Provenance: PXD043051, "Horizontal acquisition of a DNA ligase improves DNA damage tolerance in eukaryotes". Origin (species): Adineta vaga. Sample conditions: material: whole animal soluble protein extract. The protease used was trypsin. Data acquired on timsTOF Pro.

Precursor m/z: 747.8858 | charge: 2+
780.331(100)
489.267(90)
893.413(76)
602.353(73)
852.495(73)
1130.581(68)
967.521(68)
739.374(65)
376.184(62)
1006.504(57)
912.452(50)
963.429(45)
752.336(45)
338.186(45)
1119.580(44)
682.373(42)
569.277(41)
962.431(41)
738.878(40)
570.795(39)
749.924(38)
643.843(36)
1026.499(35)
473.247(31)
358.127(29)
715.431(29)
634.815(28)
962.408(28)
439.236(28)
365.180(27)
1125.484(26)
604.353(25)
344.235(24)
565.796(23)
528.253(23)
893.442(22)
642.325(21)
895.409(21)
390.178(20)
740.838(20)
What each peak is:
365.180 b4
376.184 y3
489.267 y4
528.253 b5
565.796 y9++
602.353 y5
643.843 y11++
715.431 y6
738.878 prec-H2O++
739.374 prec-NH3++
752.336 a7
780.331 b7
852.495 y7
893.413 b8
967.521 y8
1006.504 b9
1119.580 b10
1130.581 y9
Candidate: (pyro)-QPGVYDHIILNDK (50%); (pyro)-QPGVYDHIIINDK (50%)
I/L variants: identical fragment masses.
Observed mass: 1493.757 Da